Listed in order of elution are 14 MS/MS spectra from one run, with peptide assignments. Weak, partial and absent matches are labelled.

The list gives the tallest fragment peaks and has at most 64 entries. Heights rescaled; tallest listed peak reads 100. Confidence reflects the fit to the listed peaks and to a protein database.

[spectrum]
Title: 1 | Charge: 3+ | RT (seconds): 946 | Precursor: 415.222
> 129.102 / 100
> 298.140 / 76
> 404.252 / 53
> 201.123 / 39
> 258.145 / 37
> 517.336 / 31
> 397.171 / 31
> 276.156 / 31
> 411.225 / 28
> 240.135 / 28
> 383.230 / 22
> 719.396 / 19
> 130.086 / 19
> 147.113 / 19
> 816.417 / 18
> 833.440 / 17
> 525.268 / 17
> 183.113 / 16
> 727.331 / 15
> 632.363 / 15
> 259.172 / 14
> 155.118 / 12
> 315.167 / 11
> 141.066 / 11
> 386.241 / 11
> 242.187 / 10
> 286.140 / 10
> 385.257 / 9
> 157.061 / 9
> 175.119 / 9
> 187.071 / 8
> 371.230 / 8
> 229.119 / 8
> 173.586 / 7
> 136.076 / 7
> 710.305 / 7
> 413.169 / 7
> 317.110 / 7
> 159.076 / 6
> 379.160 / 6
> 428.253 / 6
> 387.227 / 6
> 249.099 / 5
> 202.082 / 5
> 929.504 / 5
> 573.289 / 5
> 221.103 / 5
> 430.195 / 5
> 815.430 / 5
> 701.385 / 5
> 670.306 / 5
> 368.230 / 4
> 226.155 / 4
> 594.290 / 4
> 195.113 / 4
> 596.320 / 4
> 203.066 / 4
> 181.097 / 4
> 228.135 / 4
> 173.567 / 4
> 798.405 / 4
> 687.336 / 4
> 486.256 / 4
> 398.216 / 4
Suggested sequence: KADLN[-17.0265]SDIKEK, probability 0.70
Measured neutral mass: 1242.644 Da
Peak identities:
129.102  y1-H2O
130.086  y1-NH3
147.113  y1
159.076  int AD-CO
183.113  b2-NH3
187.071  int AD
201.123  int DL-CO
203.066  int SD
229.119  int DL
242.187  int IK
258.145  y2-H2O
259.172  y4(2+)
276.156  y2
298.140  b3-NH3
315.167  b3
371.230  int IKE
386.241  y3-H2O
387.227  y3-NH3
397.171  int ADLN[-17.0265]
404.252  y3
411.225  b4-NH3
413.169  int DLN[-17.0265]S
428.253  b4
486.256  int DIKE
517.336  y4
525.268  b5
594.290  b6-H2O
632.363  y5
701.385  y6-H2O
710.305  b7-NH3
719.396  y6
727.331  b7
798.405  y7-H2O
816.417  y7
929.504  y8

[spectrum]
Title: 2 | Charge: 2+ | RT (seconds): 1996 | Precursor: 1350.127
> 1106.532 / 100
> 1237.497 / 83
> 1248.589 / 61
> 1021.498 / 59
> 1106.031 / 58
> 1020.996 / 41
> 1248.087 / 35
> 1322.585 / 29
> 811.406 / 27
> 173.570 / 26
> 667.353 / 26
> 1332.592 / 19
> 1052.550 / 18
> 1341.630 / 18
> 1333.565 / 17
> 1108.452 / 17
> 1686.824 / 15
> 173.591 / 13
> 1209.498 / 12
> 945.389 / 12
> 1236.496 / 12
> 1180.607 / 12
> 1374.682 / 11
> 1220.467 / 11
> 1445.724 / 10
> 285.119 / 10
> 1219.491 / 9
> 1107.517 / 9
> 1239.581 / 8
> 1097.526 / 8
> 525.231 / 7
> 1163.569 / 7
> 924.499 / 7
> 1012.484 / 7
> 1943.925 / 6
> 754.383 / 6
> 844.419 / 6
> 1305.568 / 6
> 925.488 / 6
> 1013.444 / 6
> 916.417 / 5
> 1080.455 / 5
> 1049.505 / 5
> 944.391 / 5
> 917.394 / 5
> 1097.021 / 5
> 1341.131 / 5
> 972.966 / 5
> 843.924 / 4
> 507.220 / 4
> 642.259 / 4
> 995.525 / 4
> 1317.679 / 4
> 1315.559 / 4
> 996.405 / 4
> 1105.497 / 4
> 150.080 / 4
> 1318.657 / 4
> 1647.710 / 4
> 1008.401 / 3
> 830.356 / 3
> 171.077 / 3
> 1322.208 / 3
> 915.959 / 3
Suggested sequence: GFP[+15.9949]GNP[+15.9949]GPP[+15.9949]GSP[+15.9949]GAAGHQGAIGSP[+15.9949]GPAGPR, probability 0.65
Measured neutral mass: 2698.239 Da
Peak identities:
171.077  int P[+15.9949]G
285.119  int P[+15.9949]GN
525.231  int P[+15.9949]GPP[+15.9949]GS
642.259  b7-NH3
667.353  y7
754.383  y8
811.406  y9
843.924  y19(2+)
844.419  y19(2+) 13C
924.499  y10
995.525  y11
996.405  b11-NH3
1012.484  y23-NH3(2+)
1013.444  b11
1020.996  y23(2+)
1021.498  y23(2+) 13C
1049.505  y24(2+)
1052.550  y12
1097.021  y25-H2O(2+)
1097.526  y25-NH3(2+)
1106.031  y25(2+)
1106.532  y25(2+) 13C
1163.569  y13-NH3
1180.607  y13
1237.497  b14-NH3
1239.581  y28-NH3(2+)
1248.087  y28(2+)
1248.589  y28(2+) 13C
1317.679  y14
1341.131  precursor-H2O(2+)
1341.630  precursor-NH3(2+)
1374.682  y15
1445.724  y16
1647.710  b18
1686.824  y19
1943.925  y22

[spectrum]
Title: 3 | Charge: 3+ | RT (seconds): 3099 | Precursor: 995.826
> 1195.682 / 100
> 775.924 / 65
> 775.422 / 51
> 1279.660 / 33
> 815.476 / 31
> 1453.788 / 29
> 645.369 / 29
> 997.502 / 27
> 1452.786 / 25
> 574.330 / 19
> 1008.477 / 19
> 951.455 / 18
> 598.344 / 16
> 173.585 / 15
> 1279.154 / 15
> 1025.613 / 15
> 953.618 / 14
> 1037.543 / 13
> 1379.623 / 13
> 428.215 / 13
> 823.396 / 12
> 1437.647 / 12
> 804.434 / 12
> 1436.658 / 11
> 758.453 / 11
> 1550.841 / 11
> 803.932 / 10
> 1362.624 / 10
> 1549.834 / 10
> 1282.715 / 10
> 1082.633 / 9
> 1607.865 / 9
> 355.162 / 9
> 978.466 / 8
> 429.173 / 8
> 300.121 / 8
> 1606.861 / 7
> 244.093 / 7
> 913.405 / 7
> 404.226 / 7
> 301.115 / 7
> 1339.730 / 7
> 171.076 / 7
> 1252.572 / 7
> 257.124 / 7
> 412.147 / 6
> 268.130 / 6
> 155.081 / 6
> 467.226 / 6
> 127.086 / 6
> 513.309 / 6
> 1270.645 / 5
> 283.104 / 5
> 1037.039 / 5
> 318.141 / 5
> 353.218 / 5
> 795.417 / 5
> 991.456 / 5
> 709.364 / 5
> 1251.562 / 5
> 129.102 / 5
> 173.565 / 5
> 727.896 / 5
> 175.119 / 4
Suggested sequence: GDAGQP[+15.9949]GEKGPP[+15.9949]GAQGPP[+15.9949]GSP[+15.9949]GPLGIAGLTGAR, probability 0.70
Measured neutral mass: 2984.456 Da
Peak identities:
127.086  int GP-CO
155.081  int GP
171.076  int P[+15.9949]G
175.119  y1
244.093  b3
257.124  int AGQ
268.130  int GPP[+15.9949]
283.104  b4-H2O
300.121  int P[+15.9949]GE
301.115  b4
355.162  int PP[+15.9949]GS
404.226  y4
412.147  b5-NH3
428.215  int P[+15.9949]GEK
429.173  b5
467.226  int PP[+15.9949]GAQ
513.309  y11(2+)
574.330  y6
598.344  y13(2+)
645.369  y7
758.453  y8
775.422  y17(2+)
775.924  y17(2+) 13C
795.417  y18-NH3(2+)
803.932  y18(2+)
804.434  y18(2+) 13C
815.476  y9
913.405  b10
1025.613  y11
1037.039  y23(2+)
1082.633  y12
1195.682  y13
1251.562  b14
1252.572  b14 13C
1270.645  y28-NH3(2+)
1279.154  y28(2+)
1279.660  y28(2+) 13C
1282.715  y14
1339.730  y15
1379.623  b15
1452.786  y16
1453.788  y16 13C
1549.834  y17
1550.841  y17 13C
1606.861  y18
1607.865  y18 13C

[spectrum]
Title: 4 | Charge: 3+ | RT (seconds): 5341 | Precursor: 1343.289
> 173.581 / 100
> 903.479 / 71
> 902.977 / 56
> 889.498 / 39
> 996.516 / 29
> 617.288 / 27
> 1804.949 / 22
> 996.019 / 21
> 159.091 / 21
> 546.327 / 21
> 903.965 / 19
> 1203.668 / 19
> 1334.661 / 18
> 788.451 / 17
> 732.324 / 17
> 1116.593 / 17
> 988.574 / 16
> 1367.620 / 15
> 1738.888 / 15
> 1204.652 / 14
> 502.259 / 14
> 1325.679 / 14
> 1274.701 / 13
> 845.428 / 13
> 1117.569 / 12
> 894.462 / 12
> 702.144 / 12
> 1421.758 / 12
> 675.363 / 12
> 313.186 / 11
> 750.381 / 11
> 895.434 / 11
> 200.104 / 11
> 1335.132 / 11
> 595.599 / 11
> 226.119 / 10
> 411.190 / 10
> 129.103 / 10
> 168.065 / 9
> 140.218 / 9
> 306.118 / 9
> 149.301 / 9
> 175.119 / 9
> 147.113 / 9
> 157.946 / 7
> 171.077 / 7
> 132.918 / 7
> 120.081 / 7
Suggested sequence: QAIDDDC[+45.9877]NQTGQMTAGLLDWPQGTFASQVTLEGDKVK as its M+1 isotope, probability 0.90
Modifications: methylthio (MMTS) blocking on C7; Backbone bonds with an ion: 13 of 36; Measured neutral mass: 4026.845 Da (M+1 peak)
Peak identities:
120.081  imm(F)
129.103  y1-H2O
147.113  y1
159.091  imm(W)
200.104  b2
313.186  b3
411.190  b4-NH3
546.327  y5
675.363  y6
788.451  y7
845.428  y16-H2O(2+)
889.498  y8
894.462  y17-NH3(2+)
902.977  y17(2+)
903.479  y17(2+) 13C
988.574  y9
996.019  y18(2+)
996.516  y18(2+) 13C
1203.668  y11
1274.701  y12
1421.758  y13
1804.949  y17

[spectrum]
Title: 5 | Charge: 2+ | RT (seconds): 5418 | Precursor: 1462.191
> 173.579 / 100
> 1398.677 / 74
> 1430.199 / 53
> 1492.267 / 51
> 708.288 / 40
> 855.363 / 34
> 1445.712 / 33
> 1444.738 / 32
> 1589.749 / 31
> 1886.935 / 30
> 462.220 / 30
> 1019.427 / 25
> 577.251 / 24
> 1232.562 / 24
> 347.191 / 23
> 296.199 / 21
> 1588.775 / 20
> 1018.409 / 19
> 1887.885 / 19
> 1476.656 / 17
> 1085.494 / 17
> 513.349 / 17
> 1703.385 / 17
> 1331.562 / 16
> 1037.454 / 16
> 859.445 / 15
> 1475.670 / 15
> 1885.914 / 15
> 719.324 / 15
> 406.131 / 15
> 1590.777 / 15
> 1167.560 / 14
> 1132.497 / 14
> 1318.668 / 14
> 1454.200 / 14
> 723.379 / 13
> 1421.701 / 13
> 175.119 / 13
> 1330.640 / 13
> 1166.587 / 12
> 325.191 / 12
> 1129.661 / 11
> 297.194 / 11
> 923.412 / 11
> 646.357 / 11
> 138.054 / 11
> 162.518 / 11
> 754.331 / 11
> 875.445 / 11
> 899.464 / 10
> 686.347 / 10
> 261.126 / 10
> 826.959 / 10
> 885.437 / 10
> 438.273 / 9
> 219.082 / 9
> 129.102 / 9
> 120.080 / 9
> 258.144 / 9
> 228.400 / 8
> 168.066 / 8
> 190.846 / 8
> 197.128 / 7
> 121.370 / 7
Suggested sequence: VTLM[+15.9949]EEGFNPTVIKDTLYFMDDAEK as its M+1 isotope, probability 0.99
Modifications: oxidation on M4; Backbone bonds with an ion: 12 of 24; Measured neutral mass: 2922.367 Da (M+1 peak)
Peak identities:
120.080  imm(F)
129.102  y1-H2O
258.144  y2-H2O
296.199  b3-H2O
347.191  y3
462.220  y4
577.251  y5
708.288  y6
719.324  b6
855.363  y7
923.412  b8
1018.409  y8
1037.454  b9
1232.562  y10
1475.670  y12
1588.775  y13
1885.914  y16
1886.935  b17-H2O

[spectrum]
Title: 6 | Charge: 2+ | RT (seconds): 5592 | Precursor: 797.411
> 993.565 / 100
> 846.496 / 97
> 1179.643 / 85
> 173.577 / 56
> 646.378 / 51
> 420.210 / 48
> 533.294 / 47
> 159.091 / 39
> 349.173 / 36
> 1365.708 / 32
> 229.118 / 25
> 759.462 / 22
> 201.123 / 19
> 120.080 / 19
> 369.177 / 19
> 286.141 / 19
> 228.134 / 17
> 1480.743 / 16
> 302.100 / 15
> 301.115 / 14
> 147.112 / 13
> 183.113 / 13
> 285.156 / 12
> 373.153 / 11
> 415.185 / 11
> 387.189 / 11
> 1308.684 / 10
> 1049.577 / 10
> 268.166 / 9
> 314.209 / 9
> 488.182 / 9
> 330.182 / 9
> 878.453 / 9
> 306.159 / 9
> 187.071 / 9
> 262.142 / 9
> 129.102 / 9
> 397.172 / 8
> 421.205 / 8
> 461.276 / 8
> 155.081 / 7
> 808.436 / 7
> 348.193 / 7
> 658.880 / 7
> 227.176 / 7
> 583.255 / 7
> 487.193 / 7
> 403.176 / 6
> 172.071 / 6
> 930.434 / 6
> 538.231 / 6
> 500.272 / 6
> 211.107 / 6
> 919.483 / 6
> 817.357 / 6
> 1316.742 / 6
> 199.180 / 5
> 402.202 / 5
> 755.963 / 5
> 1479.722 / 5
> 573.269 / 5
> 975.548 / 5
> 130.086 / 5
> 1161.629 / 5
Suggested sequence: IN[+0.9840]GEWFSILLASDK, probability 0.99
Modifications: deamidation on N2; Backbone bonds with an ion: 13 of 13; Measured neutral mass: 1592.807 Da
Peak identities:
120.080  imm(F)
129.102  y1-H2O
130.086  y1-NH3
147.112  y1
159.091  imm(W)
187.071  int GE
199.180  int IL-CO
201.123  a2
211.107  b2-H2O
227.176  int IL
229.118  b2
262.142  y2
286.141  b3
302.100  int N[+0.9840]GE
314.209  int SIL
330.182  int FSI-H2O
348.193  int FSI
349.173  y3
373.153  int GEW
387.189  a4
397.172  b4-H2O
402.202  y4-H2O
415.185  b4
420.210  y4
461.276  int FSIL
488.182  int N[+0.9840]GEW
533.294  y5
583.255  b5-H2O
646.378  y6
759.462  y7
817.357  b7-H2O
846.496  y8
930.434  b8-H2O
975.548  y9-H2O
993.565  y9
1161.629  y10-H2O
1179.643  y10
1308.684  y11
1365.708  y12
1480.743  y13

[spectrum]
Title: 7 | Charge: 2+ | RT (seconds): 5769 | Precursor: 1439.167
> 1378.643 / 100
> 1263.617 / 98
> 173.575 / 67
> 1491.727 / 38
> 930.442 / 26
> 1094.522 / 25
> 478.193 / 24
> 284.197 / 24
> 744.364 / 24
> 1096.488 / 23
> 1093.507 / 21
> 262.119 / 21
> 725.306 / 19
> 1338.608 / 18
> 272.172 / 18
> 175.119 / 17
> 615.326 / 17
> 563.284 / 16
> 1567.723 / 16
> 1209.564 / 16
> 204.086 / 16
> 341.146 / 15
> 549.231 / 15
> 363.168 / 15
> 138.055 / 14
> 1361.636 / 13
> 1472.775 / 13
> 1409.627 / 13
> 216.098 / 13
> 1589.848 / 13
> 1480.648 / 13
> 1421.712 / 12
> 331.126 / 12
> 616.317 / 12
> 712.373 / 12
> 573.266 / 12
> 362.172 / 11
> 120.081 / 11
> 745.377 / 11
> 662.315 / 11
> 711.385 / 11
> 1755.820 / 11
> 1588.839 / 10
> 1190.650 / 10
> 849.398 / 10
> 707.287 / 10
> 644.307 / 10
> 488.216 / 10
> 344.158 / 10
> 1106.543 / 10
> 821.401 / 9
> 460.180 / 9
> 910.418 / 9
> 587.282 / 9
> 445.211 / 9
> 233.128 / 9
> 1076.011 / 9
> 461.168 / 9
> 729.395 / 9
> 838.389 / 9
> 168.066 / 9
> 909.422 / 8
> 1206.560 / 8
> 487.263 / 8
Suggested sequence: FNTDIAPYTTC[+45.9877]LIN[+0.9840]GIYWEQNTPR, probability 0.90
Modifications: methylthio (MMTS) blocking on C11 and deamidation on N14; Backbone bonds with an ion: 14 of 23; Measured neutral mass: 2876.319 Da
Peak identities:
120.081  imm(F)
175.119  y1
216.098  int NT
262.119  b2
272.172  y2
331.126  int NTD
344.158  int QNT
362.172  int PYT
363.168  b3
460.180  b4-H2O
461.168  b4-NH3
478.193  b4
487.263  y4
573.266  b5-H2O
615.326  y5
644.307  b6-H2O
662.315  b6
725.306  int PYTTC[+45.9877]L
744.364  y6
930.442  y7
1093.507  y8
1263.617  y10
1378.643  y11
1491.727  y12

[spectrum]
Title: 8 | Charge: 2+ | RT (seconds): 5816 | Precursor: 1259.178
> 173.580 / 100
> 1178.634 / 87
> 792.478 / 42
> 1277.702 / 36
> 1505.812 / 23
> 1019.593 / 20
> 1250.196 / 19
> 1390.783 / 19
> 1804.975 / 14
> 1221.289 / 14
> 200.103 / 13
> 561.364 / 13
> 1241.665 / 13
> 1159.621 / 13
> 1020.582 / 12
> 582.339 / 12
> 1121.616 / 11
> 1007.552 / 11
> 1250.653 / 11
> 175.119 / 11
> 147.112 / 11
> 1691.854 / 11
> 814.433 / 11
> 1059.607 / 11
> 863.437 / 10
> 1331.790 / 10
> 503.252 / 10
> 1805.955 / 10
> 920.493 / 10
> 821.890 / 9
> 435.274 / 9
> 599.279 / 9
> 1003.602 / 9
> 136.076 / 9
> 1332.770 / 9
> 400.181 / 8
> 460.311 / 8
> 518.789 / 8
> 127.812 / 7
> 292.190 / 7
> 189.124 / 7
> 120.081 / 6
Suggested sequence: AQAEQALSEKESQIETLVTSLLK as its M+1 isotope, probability 0.90
Modifications: none; Backbone bonds with an ion: 10 of 22; Measured neutral mass: 2516.341 Da (M+1 peak)
Peak identities:
147.112  y1
200.103  b2
400.181  b4
460.311  y4
561.364  y5
599.279  b6
821.890  b15(2+)
1003.602  y9
1331.790  y12
1804.975  y16

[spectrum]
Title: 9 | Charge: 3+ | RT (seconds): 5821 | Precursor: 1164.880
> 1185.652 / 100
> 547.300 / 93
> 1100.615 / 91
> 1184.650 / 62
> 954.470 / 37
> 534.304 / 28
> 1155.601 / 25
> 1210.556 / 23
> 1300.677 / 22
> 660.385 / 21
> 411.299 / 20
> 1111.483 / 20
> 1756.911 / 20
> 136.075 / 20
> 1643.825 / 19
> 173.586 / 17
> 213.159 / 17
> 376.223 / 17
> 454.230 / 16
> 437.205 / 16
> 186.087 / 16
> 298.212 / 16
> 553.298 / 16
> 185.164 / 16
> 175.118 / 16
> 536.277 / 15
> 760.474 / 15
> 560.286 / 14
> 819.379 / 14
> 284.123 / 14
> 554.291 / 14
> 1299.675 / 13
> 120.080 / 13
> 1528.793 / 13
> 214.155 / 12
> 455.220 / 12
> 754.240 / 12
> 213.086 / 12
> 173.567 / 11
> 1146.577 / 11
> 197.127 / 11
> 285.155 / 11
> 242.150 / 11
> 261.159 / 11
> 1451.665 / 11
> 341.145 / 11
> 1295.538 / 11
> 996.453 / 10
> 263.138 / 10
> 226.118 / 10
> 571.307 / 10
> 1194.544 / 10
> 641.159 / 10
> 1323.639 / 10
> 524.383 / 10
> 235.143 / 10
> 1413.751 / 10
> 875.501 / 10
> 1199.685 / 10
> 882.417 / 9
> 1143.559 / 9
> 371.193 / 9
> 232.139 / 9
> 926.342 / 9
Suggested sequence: LVYVC[+45.9877]DPVMGDKWN[+0.9840]GEGSMYVPQDLLPVYR as its M+2 isotope, probability 0.75; alternatively LVYVC[+45.9877]DPVMGDKWNGEGSMYVPQDLLPVYR as its M+3 isotope, probability 0.15
Measured neutral mass: 3491.618 Da (M+2 peak)
Peak identities, taking the likeliest candidate:
136.075  imm(Y)
175.118  y1
185.164  a2
213.159  b2
376.223  b3
534.304  y4
760.474  y6
875.501  y7
1100.615  y9
1199.685  y10

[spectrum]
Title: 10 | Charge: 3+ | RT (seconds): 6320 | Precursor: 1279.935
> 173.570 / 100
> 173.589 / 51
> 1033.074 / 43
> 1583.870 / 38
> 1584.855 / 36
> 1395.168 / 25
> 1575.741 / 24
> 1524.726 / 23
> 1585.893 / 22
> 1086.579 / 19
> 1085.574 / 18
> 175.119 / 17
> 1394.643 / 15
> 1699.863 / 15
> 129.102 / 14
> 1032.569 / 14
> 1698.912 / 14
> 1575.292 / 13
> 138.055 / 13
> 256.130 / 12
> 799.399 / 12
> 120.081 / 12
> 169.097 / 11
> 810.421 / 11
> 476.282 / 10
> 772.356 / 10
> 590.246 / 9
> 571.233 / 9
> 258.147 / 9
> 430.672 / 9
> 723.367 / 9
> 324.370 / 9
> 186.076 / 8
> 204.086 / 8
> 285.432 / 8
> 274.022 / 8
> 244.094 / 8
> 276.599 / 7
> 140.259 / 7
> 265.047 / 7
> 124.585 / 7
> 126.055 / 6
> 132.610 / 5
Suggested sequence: APASLC[+45.9877]VTPYPEPSEC[+45.9877]SWKDPEAEAALELALSITR as its M+1 isotope, probability 0.60
Measured neutral mass: 3836.783 Da (M+1 peak)
Peak identities:
169.097  b2
175.119  y1
476.282  y4
571.233  b6-H2O
1394.643  y25(2+)
1524.726  y27(2+)
1583.870  y15
1698.912  y16

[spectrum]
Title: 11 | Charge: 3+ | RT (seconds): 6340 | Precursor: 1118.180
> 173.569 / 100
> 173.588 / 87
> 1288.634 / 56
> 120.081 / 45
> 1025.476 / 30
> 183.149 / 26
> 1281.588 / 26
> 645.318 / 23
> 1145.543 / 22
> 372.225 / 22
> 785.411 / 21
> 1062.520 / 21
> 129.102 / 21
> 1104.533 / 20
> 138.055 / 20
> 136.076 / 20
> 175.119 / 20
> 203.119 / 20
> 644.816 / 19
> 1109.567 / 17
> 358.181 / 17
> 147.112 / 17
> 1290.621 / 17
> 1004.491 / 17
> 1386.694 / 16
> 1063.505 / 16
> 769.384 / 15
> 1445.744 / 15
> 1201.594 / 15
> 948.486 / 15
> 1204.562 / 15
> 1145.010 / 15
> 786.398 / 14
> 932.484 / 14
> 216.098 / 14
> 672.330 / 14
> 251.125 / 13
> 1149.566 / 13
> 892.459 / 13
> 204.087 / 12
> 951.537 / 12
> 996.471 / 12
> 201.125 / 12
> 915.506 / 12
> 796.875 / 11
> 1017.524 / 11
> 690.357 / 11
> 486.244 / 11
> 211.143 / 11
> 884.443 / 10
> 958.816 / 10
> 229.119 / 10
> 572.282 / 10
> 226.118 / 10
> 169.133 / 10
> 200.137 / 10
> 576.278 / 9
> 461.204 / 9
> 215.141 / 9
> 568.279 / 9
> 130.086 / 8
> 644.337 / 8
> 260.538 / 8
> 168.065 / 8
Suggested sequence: FMPIM[+15.9949]QWLYFDALEC[+45.9877]LPEDKEALTEEK as its M+1 isotope, probability 0.30; alternatively FMP[+15.9949]IMQWLYFDALEC[+45.9877]LPEDKEALTEEK as its M+1 isotope, probability 0.10; alternatively FM[+15.9949]PIMQWLYFDALEC[+45.9877]LPEDKEALTEEK as its M+1 isotope, probability 0.10
Measured neutral mass: 3351.518 Da (M+1 peak)
Peak identities, taking the likeliest candidate:
120.081  imm(F)
129.102  y1-H2O
130.086  y1-NH3
136.076  imm(Y)
147.112  y1
251.125  a2
358.181  int PIM[+15.9949]
644.816  y11(2+)
645.318  y11(2+) 13C
690.357  y6
1062.520  y9
1063.505  b8
1145.010  y19(2+)
1288.634  y11

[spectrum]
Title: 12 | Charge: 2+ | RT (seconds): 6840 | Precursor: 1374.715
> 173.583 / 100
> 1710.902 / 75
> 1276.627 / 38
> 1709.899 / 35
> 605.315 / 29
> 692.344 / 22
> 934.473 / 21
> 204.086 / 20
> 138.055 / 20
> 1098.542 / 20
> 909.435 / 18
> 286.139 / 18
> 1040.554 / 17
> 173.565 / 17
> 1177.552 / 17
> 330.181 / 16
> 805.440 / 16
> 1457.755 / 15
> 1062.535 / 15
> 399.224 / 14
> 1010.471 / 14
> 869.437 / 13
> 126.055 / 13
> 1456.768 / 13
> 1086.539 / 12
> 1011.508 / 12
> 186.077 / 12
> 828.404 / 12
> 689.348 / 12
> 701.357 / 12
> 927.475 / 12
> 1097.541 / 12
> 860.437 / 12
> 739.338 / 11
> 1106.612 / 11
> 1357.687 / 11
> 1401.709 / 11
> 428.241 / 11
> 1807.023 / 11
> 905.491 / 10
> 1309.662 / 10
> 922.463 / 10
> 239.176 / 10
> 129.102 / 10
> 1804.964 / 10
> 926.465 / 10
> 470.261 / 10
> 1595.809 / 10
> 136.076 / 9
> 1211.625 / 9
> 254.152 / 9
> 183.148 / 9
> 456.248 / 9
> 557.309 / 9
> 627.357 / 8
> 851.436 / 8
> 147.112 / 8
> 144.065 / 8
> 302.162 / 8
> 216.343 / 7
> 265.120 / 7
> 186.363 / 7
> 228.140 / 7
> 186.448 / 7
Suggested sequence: VAN[+0.9840]GLLGDQGLPGVFVLYELSPMMVK, probability 0.85
Modifications: deamidation on N3; Backbone bonds with an ion: 12 of 25; Measured neutral mass: 2747.415 Da
Peak identities:
129.102  y1-H2O
136.076  imm(Y)
147.112  y1
254.152  int PGV
286.139  b3
399.224  int N[+0.9840]GLL
456.248  b5
605.315  y5
692.344  y6
805.440  y7
851.436  b9-H2O
869.437  b9
909.435  b10-NH3
926.465  b10
934.473  y8
1097.541  y9
1456.768  y12
1595.809  y14-NH3
1709.899  y15
1804.964  y16-H2O

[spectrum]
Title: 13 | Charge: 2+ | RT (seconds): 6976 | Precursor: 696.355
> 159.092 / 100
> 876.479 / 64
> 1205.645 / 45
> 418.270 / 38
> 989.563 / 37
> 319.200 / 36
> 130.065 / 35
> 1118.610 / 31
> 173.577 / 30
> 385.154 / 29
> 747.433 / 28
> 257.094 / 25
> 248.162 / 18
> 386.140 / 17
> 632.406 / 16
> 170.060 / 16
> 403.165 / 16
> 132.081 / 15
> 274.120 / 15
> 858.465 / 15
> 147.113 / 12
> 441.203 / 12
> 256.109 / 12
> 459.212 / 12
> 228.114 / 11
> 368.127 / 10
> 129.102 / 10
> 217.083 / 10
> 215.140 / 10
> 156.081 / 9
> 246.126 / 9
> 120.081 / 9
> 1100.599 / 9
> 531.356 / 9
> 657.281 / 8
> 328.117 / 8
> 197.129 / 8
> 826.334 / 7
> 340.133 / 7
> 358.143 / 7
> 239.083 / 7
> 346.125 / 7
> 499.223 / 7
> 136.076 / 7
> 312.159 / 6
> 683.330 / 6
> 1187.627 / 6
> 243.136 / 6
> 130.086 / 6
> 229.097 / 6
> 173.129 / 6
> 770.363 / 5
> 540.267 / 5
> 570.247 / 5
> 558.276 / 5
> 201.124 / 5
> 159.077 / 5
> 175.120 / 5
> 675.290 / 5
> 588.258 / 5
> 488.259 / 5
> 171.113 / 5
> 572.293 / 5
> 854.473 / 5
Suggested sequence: WSEIEDTIVATK, probability 0.99
Modifications: none; Backbone bonds with an ion: 11 of 11; Measured neutral mass: 1390.695 Da
Peak identities:
129.102  y1-H2O
130.086  y1-NH3
147.113  y1
159.092  imm(W)
171.113  int VA
197.129  int TI-H2O
215.140  int TI
217.083  int SE
243.136  int EI
246.126  a2
248.162  y2
256.109  b2-H2O
274.120  b2
319.200  y3
328.117  int EDT-H2O
346.125  int EDT
385.154  b3-H2O
403.165  b3
418.270  y4
459.212  int SEIE
531.356  y5
632.406  y6
747.433  y7
858.465  y8-H2O
876.479  y8
989.563  y9
1100.599  y10-H2O
1118.610  y10
1187.627  y11-H2O
1205.645  y11

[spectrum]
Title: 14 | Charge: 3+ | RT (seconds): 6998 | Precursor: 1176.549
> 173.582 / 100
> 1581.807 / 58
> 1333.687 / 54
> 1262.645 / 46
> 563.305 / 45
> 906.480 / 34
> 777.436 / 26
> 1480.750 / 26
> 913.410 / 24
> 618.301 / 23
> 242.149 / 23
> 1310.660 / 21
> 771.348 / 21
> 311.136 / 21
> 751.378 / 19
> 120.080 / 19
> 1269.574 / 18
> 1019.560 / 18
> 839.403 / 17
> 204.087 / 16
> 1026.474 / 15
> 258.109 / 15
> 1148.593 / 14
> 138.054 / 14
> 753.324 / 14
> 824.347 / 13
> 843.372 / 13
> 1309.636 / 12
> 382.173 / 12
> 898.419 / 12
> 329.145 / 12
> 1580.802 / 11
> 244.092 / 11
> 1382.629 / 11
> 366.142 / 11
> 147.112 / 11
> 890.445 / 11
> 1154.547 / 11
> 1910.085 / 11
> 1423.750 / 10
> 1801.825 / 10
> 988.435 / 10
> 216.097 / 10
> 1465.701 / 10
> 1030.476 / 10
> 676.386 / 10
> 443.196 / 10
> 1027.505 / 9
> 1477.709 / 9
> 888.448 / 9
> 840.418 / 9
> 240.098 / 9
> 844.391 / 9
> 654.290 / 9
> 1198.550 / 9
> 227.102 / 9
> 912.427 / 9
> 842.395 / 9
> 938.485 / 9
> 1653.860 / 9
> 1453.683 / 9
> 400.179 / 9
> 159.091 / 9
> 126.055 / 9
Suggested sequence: EQAAQGDAAALQSQLDQC[+45.9877]ATFANEIETIESSLK as its M+1 isotope, probability 0.98
Modifications: methylthio (MMTS) blocking on C18; Backbone bonds with an ion: 18 of 32; Measured neutral mass: 3526.625 Da (M+1 peak)
Peak identities:
120.080  imm(F)
147.112  y1
216.097  int QS
240.098  b2-H2O
242.149  int LQ
244.092  int DQ
258.109  b2
311.136  b3-H2O
329.145  b3
382.173  b4-H2O
400.179  b4
563.305  y5
676.386  y6
753.324  b8-H2O
777.436  y7
824.347  b9-H2O
906.480  y8
913.410  b10
1019.560  y9
1026.474  b11
1148.593  y10
1154.547  b12
1262.645  y11
1333.687  y12
1465.701  b15-NH3
1480.750  y13
1581.807  y14
1801.825  y16

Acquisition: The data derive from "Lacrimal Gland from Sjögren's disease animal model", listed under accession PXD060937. Sample from Mus musculus. The study compares the lacrimal gland proteome of a mouse model of Sjögren's disease and aqueous-deficient dry eye with wild-type control mice. Lacrimal glands from 38-week-old male NOD-derived NOR/LtJ mice and age- and sex-matched BALB/c controls were analysed by label-free quantitative proteomics. Experimental condition: material: lacrimal gland; strain: BALB/c; health: healthy control; time: 38 weeks of age; extract: urea lysate, S-Trap tryptic digest. The protease here was trypsin. Acquisition details: instrument Orbitrap Fusion ETD, fragmentation HCD.